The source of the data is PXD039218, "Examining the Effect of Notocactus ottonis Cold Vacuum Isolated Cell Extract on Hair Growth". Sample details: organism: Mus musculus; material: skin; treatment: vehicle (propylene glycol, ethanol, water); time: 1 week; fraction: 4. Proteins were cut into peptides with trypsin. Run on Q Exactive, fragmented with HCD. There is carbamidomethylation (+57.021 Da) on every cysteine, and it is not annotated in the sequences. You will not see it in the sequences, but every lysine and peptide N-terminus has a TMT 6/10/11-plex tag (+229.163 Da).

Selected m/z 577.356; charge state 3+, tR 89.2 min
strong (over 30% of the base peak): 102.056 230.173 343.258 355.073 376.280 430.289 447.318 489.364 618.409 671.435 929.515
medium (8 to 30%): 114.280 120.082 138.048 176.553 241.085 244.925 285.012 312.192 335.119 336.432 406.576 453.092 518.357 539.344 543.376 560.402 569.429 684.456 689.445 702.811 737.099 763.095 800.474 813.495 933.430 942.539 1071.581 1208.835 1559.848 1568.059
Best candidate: LLLDEEEVLAK, probability 99%
Calculated monoisotopic mass: 1729.0279 Da | Share of listed intensity explained: 46% | Cleavages seen: 9 of 10 | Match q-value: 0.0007 | Observed mass: 1729.046 Da | Order taken from the database: none
What each peak is:
ion	m/z
immonium E	102.056
intact tag	230.173
b1	343.258
y1	376.280
y2-NH3	430.289
y2	447.318
y3-NH3	543.376
y3	560.402
b3	569.429
b4	684.456
b5	813.495
b6	942.539
b7	1071.581